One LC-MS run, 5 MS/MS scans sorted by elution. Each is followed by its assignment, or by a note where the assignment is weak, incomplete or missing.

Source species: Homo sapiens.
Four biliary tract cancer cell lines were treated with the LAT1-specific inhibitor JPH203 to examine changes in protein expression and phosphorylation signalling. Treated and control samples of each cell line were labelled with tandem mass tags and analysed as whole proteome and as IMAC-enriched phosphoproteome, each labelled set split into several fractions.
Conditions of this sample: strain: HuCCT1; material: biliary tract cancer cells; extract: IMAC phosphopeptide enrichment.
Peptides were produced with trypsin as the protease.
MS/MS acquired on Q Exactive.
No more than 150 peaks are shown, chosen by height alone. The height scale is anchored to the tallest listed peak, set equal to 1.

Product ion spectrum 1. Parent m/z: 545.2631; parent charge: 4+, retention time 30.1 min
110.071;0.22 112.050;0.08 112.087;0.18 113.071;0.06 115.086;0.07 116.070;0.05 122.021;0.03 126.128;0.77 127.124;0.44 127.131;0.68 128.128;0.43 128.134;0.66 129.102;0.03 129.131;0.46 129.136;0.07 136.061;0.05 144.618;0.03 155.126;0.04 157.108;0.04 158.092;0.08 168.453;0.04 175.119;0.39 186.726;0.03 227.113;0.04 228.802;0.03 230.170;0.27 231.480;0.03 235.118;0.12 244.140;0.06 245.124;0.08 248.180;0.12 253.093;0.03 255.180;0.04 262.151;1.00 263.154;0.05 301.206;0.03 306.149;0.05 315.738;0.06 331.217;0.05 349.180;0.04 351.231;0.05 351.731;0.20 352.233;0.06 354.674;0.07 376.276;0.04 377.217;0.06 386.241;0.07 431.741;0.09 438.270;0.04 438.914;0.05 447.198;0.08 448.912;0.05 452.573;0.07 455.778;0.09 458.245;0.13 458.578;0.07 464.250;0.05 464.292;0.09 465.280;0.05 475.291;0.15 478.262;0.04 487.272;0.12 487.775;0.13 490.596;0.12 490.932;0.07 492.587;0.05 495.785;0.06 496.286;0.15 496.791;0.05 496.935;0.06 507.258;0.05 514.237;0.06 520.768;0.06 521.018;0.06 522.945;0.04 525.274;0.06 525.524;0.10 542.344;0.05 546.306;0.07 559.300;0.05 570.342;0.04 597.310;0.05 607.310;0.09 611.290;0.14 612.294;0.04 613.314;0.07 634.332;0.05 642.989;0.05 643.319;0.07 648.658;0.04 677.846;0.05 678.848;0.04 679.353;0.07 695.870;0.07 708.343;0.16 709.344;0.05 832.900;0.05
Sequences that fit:
1) (tmt)-K(tmt)DS(ph)SDRENPPHDSR (confidence 0.75)
2) (tmt)-K(tmt)DSS(ph)DRENPPHDSR (confidence 0.20)
The peaks do not settle the modification site.
Annotation, taking the likeliest candidate:
110.071	H immonium
112.087	R-NH3 immonium
126.128	tag reporter
127.124	tag reporter
127.131	tag reporter
128.128	tag reporter
128.134	tag reporter
129.131	tag reporter
129.136	tag reporter
157.108	y1-H2O
158.092	y1-NH3
175.119	y1
230.170	cleaved tag
244.140	y2-H2O
245.124	y2-NH3
262.151	y2
263.154	y2 isotope
306.149	y5++
351.731	b2++
352.233	b2++ isotope
354.674	y6++
386.241	b3-H3PO4++
447.198	int. PPHD
487.272	b5-H3PO4++
487.775	b5-H3PO4++ isotope
514.237	y4
520.768	precursor-H3PO4++++
521.018	precursor-H3PO4++++ isotope
611.290	y5
612.294	y5 isotope
708.343	y6
709.344	y6 isotope
832.900	b10++

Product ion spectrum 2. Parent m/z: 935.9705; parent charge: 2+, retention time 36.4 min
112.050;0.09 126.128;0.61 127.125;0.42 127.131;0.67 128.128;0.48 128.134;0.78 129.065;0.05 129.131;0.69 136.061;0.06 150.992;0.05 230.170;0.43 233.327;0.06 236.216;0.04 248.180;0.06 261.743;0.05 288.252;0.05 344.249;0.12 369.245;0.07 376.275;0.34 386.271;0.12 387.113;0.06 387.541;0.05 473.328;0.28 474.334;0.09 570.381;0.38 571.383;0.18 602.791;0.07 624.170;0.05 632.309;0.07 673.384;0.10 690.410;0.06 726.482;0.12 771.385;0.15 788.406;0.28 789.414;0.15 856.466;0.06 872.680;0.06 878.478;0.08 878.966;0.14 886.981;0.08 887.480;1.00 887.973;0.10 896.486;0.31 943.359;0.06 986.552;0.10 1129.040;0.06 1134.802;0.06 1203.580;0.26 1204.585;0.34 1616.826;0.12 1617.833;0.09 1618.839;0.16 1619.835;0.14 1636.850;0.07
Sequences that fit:
1) (tmt)-RASEDTTSGS(ph)PPK(tmt) (confidence 0.50)
2) (tmt)-RASEDT(ph)TSGSPPK(tmt) (confidence 0.15)
3) (tmt)-RASEDTTS(ph)GSPPK(tmt) (confidence 0.15)
4) (tmt)-RASEDTT(ph)SGSPPK(tmt) (confidence 0.15)
The peaks do not settle the modification site.
Annotation, taking the likeliest candidate:
126.128	tag reporter
127.125	tag reporter
127.131	tag reporter
128.128	tag reporter
128.134	tag reporter
129.131	tag reporter
230.170	cleaved tag
376.275	y1
386.271	b1
473.328	y2
474.334	y2 isotope
570.381	y3
571.383	y3 isotope
673.384	b4
771.385	b5-NH3
788.406	b5
789.414	b5 isotope
886.981	precursor-H3PO4++
1203.580	b10-H3PO4
1204.585	b10-H3PO4 isotope

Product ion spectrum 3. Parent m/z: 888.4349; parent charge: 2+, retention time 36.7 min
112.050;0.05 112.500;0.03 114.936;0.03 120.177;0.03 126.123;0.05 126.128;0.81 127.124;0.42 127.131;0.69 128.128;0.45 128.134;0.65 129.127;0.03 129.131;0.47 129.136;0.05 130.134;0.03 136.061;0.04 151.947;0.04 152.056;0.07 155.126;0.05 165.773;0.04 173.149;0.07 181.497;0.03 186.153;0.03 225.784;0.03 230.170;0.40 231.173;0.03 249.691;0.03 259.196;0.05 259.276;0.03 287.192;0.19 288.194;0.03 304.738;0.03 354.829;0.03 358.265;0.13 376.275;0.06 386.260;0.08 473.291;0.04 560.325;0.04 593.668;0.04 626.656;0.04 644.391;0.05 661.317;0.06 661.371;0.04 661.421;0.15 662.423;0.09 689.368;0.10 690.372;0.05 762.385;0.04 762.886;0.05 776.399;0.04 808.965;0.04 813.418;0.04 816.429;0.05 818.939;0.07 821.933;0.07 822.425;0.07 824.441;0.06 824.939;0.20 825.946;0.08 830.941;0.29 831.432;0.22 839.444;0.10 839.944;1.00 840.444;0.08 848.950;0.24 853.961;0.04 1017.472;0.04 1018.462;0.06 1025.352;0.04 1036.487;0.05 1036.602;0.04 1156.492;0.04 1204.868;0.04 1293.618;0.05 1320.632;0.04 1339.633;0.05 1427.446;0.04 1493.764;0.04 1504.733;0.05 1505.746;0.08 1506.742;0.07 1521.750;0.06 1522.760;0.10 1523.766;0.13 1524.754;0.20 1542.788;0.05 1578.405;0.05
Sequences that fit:
1) (tmt)-GVSSESS(ph)GDREK(tmt) (confidence 0.90)
2) (tmt)-GVSSES(ph)SGDREK(tmt) (confidence 0.10)
The peaks do not settle the modification site.
Mods: a TMT 6/10/11-plex tag on the N-terminus, phosphorylation on S7 and a TMT 6/10/11-plex tag on K12; Chemical formula: C63[13C]8H121N18[15N]2O30P; Intensity explained: 53%; Residues the ladder does not order: S7-D9, R10-E11
Annotation, taking the likeliest candidate:
126.123	tag reporter
126.128	tag reporter
127.124	tag reporter
127.131	tag reporter
128.128	tag reporter
128.134	tag reporter
129.127	tag reporter
129.131	tag reporter
129.136	tag reporter
130.134	tag reporter
230.170	cleaved tag
231.173	cleaved tag isotope
259.196	a1
287.192	b1
288.194	b1 isotope
358.265	a2
376.275	y1
386.260	b2
473.291	b3
560.325	b4
644.391	y3-NH3
661.371	a5
661.421	y3
662.423	y3 isotope
689.368	b5
690.372	b5 isotope
776.399	b6
839.444	precursor-H3PO4++
1017.472	b9-H3PO4

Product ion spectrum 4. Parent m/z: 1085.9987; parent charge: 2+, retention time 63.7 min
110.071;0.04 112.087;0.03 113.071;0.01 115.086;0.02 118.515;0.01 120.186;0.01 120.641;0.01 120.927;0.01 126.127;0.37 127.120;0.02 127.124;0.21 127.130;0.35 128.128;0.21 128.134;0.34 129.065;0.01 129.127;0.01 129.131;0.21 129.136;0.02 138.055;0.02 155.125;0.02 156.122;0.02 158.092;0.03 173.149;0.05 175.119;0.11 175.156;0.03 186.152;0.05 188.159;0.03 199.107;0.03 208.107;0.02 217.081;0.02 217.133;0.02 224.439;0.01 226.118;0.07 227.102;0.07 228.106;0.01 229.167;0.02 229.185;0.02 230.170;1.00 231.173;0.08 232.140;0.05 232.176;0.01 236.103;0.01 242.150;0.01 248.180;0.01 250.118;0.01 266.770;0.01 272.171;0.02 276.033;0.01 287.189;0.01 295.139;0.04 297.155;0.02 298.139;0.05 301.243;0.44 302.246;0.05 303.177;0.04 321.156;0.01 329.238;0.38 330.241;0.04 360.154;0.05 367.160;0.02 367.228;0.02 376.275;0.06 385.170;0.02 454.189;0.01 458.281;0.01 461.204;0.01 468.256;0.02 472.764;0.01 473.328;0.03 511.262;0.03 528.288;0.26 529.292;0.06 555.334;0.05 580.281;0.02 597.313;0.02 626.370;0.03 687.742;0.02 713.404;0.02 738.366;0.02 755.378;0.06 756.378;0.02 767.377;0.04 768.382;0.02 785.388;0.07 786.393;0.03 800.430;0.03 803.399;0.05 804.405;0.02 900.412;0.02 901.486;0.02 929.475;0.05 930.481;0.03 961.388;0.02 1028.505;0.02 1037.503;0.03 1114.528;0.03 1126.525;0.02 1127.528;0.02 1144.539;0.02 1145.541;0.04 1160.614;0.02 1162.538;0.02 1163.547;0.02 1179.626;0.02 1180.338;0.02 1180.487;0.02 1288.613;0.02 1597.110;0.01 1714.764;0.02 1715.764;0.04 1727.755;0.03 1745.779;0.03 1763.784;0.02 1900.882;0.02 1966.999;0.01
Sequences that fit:
1) (tmt)-VPEASSEPFDTSS(ph)PQAGR (confidence 0.90)
Mods: a TMT 6/10/11-plex tag on the N-terminus and phosphorylation on S13; Chemical formula: C86[13C]4H141N23[15N]O36P; Intensity explained: 74%; Residues the ladder does not order: P2-E3, P8-D10, T11-S13, P14-Q15
Annotation:
112.087	R-NH3 immonium
126.127	tag reporter
127.120	tag reporter
127.124	tag reporter
127.130	tag reporter
128.128	tag reporter
128.134	tag reporter
129.127	tag reporter
129.131	tag reporter
129.136	tag reporter
158.092	y1-NH3
175.119	y1
230.170	cleaved tag
231.173	cleaved tag isotope
232.140	y2
232.176	cleaved tag 2nd isotope
297.155	int. PQA
298.139	int. PEA
301.243	a1
302.246	a1 isotope
303.177	y3
329.238	b1
330.241	b1 isotope
360.154	int. PFD
385.170	int. PEAS
461.204	int. SEPF
511.262	y5-NH3
528.288	y5
529.292	y5 isotope
555.334	b3
597.313	y6-H3PO4
626.370	b4
713.404	b5
785.388	y8-H3PO4
786.393	y8-H3PO4 isotope
800.430	b6
900.412	y9-H3PO4
901.486	a7
929.475	b7
930.481	b7 isotope
1144.539	y11-H3PO4
1288.613	b10

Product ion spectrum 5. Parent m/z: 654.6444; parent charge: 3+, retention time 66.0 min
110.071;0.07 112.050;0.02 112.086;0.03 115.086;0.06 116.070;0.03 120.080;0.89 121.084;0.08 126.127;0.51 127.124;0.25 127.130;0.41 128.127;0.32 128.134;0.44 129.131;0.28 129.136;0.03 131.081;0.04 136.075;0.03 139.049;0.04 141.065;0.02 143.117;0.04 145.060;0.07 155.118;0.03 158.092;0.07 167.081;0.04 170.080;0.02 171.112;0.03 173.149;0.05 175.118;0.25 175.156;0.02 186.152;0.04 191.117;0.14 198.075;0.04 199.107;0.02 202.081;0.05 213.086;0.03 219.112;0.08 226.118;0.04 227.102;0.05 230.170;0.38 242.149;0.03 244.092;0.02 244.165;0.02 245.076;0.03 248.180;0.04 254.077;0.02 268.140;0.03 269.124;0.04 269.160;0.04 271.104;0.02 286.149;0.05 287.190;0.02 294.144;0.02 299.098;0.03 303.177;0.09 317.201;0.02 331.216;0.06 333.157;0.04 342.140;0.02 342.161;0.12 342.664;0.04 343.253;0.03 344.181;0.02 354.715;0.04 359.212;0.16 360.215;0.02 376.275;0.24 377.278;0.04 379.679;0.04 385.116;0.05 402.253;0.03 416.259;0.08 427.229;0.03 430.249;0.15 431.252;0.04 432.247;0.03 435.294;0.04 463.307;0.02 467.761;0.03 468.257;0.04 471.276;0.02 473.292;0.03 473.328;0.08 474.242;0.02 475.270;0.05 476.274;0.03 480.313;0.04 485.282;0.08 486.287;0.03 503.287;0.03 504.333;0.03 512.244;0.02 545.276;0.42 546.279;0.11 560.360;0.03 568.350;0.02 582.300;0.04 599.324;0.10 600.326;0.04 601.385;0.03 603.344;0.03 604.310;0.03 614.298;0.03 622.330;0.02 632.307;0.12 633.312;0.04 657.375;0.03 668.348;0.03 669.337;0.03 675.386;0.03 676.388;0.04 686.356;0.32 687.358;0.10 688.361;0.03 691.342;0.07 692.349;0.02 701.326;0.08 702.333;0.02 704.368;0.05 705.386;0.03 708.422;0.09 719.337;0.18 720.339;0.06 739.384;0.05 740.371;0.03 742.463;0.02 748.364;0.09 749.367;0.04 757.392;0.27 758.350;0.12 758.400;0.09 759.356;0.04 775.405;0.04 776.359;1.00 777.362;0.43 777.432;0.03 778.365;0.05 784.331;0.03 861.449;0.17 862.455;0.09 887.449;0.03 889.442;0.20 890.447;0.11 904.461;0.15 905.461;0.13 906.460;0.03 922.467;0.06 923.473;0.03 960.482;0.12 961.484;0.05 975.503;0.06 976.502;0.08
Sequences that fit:
1) (tmt)-EADSSGLAFASNS(ph)LQR (confidence 0.90)
2) (tmt)-EADSSGLAFAS(ph)NSLQR (confidence 0.10)
The peaks do not settle the modification site.
Mods: a TMT 6/10/11-plex tag on the N-terminus and phosphorylation on S13; Chemical formula: C76[13C]4H130N22[15N]O32P; Intensity explained: 76%; Residues the ladder does not order: F9-A10, S11-S13
Annotation, taking the likeliest candidate:
112.086	R-NH3 immonium
120.080	F immonium
121.084	F immonium isotope
126.127	tag reporter
127.124	tag reporter
127.130	tag reporter
128.127	tag reporter
128.134	tag reporter
129.131	tag reporter
129.136	tag reporter
143.117	int. GL-CO
145.060	int. SG
158.092	y1-NH3
171.112	int. GL
175.118	y1
191.117	int. AF-CO
202.081	int. SN
219.112	int. AF
230.170	cleaved tag
242.149	int. LQ
286.149	y2-NH3
303.177	y2
331.216	a1
359.212	b1
360.215	b1 isotope
402.253	a2
416.259	y3
430.249	b2
431.252	b2 isotope
485.282	y4-H3PO4
486.287	y4-H3PO4 isotope
545.276	b3
546.279	b3 isotope
599.324	y5-H3PO4
600.326	y5-H3PO4 isotope
604.310	a4
614.298	b4-H2O
632.307	b4
633.312	b4 isotope
686.356	y6-H3PO4
687.358	y6-H3PO4 isotope
688.361	y6-H3PO4 2nd isotope
691.342	a5
692.349	a5 isotope
701.326	b5-H2O
702.333	b5-H2O isotope
719.337	b5
720.339	b5 isotope
748.364	a6
749.367	a6 isotope
757.392	y7-H3PO4
758.350	b6-H2O
758.400	y7-H3PO4 isotope
759.356	b6-H2O isotope
776.359	b6
777.362	b6 isotope
778.365	b6 2nd isotope
784.331	y6
861.449	a7
862.455	a7 isotope
889.442	b7
890.447	b7 isotope
904.461	y8-H3PO4
905.461	y8-H3PO4 isotope
906.460	y8-H3PO4 2nd isotope
960.482	b8
961.484	b8 isotope
975.503	y9-H3PO4